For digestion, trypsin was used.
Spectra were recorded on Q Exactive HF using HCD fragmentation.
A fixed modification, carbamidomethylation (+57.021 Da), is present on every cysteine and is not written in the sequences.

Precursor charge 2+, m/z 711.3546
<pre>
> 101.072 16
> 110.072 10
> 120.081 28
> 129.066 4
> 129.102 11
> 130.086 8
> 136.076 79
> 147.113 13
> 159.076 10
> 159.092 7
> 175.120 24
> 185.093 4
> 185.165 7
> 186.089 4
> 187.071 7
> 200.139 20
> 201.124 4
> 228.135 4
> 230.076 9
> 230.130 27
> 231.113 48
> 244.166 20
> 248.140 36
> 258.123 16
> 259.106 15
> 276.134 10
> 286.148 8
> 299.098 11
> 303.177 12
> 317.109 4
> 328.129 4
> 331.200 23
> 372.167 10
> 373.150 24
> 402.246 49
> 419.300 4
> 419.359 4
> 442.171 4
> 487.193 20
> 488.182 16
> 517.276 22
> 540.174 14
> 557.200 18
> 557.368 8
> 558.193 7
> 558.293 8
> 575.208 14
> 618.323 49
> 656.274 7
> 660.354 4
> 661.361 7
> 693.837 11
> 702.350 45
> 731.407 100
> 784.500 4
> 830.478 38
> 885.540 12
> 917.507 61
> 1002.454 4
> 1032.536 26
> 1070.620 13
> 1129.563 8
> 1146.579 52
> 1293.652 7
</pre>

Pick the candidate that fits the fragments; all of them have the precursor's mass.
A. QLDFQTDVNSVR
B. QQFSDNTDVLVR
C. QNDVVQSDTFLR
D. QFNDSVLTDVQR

(D)
The b and y ion matches total 2 for A, 2 for B, 2 for C and 12 for D.

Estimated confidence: confident
Peak assignments:
- 101.07: a1
- 120.08: immonium F
- 175.12: y1
- 200.14: internal-VQ-CO
- 228.14: internal-VQ
- 230.08: internal-ND
- 248.14: a2
- 258.12: b2-H2O
- 259.11: b2-NH3
- 276.13: b2
- 286.15: y2-NH3
- 299.10: internal-NDS-H2O
- 303.18: y2
- 317.11: internal-NDS
- 372.17: b3-H2O
- 373.15: b3-NH3
- 402.25: y3
- 487.19: b4-H2O
- 488.18: b4-NH3
- 517.28: y4
- 575.21: b5-NH3
- 618.32: y5
- 702.35: p-H2O²⁺
- 731.41: y6
- 830.48: y7
- 917.51: y8
- 1002.45: b9-H2O
- 1032.54: y9
- 1129.56: y10-NH3
- 1146.58: y10
- 1293.65: y11